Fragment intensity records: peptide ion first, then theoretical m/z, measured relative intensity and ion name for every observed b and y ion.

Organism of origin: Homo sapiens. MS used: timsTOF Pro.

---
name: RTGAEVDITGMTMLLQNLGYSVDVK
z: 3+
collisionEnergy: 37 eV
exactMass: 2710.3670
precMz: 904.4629
mz: [361.21,460.28,547.31,561.79,566.28,614.33,616.80,674.88,682.32,710.37,729.35,738.86,767.39,795.40,842.44,859.43,880.48,916.46,943.48,994.52,1000.51,1083.04,1122.58,1131.55,1232.59,1233.60,1348.75,1363.63,1476.72]
I: [54,100,51,82,76,35,80,37,76,75,52,44,70,48,29,80,16,71,36,32,30,36,26,23,18,46,38,82,43]
assignment: ["y3","y4","y5","y10++","b11++","b6","b12++","y12++","b13++","y6","b7","b14++","y7","b15++","b8","b16++","y8","b17++","b9","y9","b10","b20++","y10","b11","b12","b23++","y12","b13","b14"]

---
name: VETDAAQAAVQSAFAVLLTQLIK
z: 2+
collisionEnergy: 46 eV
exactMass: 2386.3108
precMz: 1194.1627
mz: [602.39,715.33,715.47,828.56,998.66]
I: [68,58,100,68,60]
assignment: ["y5","b7","y6","y7","y9"]

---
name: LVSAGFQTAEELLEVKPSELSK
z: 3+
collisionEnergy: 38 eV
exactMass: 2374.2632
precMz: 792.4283
mz: [300.19,371.23,428.25,660.36,703.38,786.43,788.45,836.95,887.52,900.98,974.52,1003.03,1016.56,1082.06,1129.65,1133.55,1571.85]
I: [77,75,100,77,45,80,65,95,58,75,65,86,68,88,70,75,9]
assignment: ["b3","b4","b5","y6","b7","y14++","y7","y15++","y8","y16++","y17++","y18++","y9","y20++","y10","b11","y14"]

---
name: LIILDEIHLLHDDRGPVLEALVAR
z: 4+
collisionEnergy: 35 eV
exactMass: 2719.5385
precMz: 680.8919
mz: [227.18,340.26,458.31,529.35,568.37,590.86,648.38,658.39,705.89,771.47,774.42,830.96,870.54,887.50,947.56,956.03,967.59,1012.57,1024.61,1077.09,1134.61,1191.15]
I: [66,39,47,70,52,75,100,46,61,21,72,100,64,64,29,7,66,26,36,43,50,59]
assignment: ["b2","b3","y4","y5","b5","y11++","y12++","y6","y13++","y7","y14++","y15++","y8","y16++","b8","y17++","y9","y18++","y10","y19++","y20++","y21++"]

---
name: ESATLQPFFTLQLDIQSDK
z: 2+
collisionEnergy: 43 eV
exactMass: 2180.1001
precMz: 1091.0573
mz: [477.23,502.25,590.31,630.31,705.34,874.43,946.48,1021.50,1059.57,1160.62,1307.68,1551.81]
I: [46,54,66,94,38,39,37,100,53,52,7,41]
assignment: ["y4","b5","y5","b6","y6","b8","y8","b9","y9","y10","y11","y13"]

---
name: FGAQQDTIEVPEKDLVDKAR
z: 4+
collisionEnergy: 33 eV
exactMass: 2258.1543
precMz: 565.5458
mz: [276.13,374.25,404.19,472.78,489.28,532.25,585.83,588.35,635.36,647.28,699.88,701.43,748.33,816.46,944.55,1170.65]
I: [100,43,66,39,69,42,84,34,35,79,49,49,53,65,23,56]
assignment: ["b3","y3","b4","y8++","y4","b5","y10++","y5","y11++","b6","y12++","y6","b7","y7","y8","y10"]

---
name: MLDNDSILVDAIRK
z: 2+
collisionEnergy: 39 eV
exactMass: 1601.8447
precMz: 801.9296
mz: [487.34,602.36,676.26,701.43,789.34,814.51,902.43,927.60,1014.63,1129.66,1243.70,1358.73]
I: [100,68,19,21,28,48,25,9,8,67,26,48]
assignment: ["y4","y5","b6","y6","b7","y7","b8","y8","y9","y10","y11","y12"]

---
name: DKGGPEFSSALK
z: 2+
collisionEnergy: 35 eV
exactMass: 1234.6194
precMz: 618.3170
mz: [260.20,505.30,584.27,652.37,731.34,781.41,818.37,878.46,935.48,976.44,992.50,1089.52]
I: [50,72,49,51,51,58,43,100,50,74,53,54]
assignment: ["y2","y5","b6","y6","b7","y7","b8","y8","y9","b10","y10","b11"]

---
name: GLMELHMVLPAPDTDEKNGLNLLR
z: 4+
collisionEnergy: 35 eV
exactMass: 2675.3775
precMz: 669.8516
mz: [401.29,464.29,515.33,528.81,628.41,636.85,681.34,685.44,694.36,742.89,778.41,799.48,812.38,826.93,911.45,927.57,1024.53,1121.58,1171.64,1192.62,1272.69]
I: [50,100,49,10,28,49,24,65,81,47,69,79,45,57,31,18,33,12,5,19,23]
assignment: ["y3","y8++","y4","y9++","y5","y11++","b6","y6","y12++","y13++","y14++","y7","b7","y15++","b8","y8","b9","b10","y10","b11","y11"]

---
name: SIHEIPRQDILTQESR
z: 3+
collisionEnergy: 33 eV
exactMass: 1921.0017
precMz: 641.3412
mz: [262.15,338.18,339.18,467.22,481.26,519.25,538.78,580.31,595.32,620.30,671.86,728.40,733.38,792.92,846.47,861.45]
I: [88,72,88,63,85,88,94,8,59,51,67,95,88,100,51,71]
assignment: ["y2","b3","b6++","b4","b8++","y4","b9++","b5","b10++","y5","y11++","y12++","y6","y13++","y7","y14++"]